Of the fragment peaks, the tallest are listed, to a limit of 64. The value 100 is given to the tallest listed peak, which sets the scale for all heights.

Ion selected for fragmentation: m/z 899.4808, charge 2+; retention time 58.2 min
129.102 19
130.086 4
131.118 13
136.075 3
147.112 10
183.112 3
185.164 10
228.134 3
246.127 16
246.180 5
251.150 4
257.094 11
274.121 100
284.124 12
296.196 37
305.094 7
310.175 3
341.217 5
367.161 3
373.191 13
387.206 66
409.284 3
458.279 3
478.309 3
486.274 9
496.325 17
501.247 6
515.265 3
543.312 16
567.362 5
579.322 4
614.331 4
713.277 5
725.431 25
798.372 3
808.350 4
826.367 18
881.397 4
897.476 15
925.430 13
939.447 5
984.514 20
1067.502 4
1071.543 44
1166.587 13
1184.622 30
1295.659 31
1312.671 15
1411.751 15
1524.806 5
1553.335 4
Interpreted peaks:
147.112: y1
246.180: y2
496.325: y4
567.362: y5
725.431: y7
897.476: y9
984.514: y10
1071.543: y11
1184.622: y12
1312.671: y13
1411.751: y14
274.121: b2
387.206: b3
486.274: b4
614.331: b5
129.102: y1-H2O
130.086: y1-NH3
478.309: y4-H2O
1295.659: y13-NH3
246.127: a2
458.279: a4
228.134: VQ internal
251.150: HL internal
341.217: LVQ internal
373.191: C[Carbamidomethyl]LV internal
501.247: C[Carbamidomethyl]LVQ internal
Matches:
* LC[Carbamidomethyl]LVQLSSGDGTAHLVK (0.99)
Chemical formula: C77H132N22O25S
Theoretical neutral mass: 1796.9455 Da
Error: +0.9 ppm
Intensity explained: 70%
Bonds covered: 12 of 16
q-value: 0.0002
From protein: Ribonuclease D (SAMN04488557_0278, A0A1I7MUC3)
Position in protein: 39-55
Observed mass: 1796.947 Da
Residues the ladder does not order: L1-C2, G9-D10, G11-T12, H14-L15

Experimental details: The analysed material came from Hyphomicrobium sp. MC8b. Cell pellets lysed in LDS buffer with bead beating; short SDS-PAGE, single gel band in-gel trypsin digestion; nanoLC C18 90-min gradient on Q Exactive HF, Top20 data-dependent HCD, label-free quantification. Experimental condition: strain: MC8b; material: cells; medium: mineral minimal medium; time: exponential phase; genome: PRJEB40967. Proteins were cut into peptides with trypsin. Acquisition instrument: Q Exactive HF.